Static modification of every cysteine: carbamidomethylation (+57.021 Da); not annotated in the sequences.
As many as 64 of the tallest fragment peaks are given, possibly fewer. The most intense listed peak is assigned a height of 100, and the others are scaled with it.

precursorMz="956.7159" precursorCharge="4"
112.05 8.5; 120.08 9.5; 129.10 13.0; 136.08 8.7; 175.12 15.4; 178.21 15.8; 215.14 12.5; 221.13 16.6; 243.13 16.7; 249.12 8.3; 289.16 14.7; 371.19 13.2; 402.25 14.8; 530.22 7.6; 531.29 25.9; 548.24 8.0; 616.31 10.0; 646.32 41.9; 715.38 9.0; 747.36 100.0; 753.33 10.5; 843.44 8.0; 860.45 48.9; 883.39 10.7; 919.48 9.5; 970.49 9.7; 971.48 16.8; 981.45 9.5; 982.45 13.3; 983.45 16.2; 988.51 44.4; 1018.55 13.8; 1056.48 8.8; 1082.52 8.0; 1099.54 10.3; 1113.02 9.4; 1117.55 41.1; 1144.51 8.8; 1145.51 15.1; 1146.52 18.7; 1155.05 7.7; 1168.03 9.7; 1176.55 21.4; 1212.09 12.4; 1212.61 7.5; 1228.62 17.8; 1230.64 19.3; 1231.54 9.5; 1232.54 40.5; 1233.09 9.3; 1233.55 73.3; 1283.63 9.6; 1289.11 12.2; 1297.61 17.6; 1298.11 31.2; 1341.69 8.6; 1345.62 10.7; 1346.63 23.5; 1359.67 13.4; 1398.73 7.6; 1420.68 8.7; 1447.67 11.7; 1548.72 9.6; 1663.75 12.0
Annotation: none
ID: not identified

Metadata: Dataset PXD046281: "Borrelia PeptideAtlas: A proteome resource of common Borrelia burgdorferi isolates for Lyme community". Species: Borreliella burgdorferi. Experimental condition: run type: fraction series; strain: B31-5A4; extract: total proteome, high pH reversed-phase fractionation; fraction: fraction 1.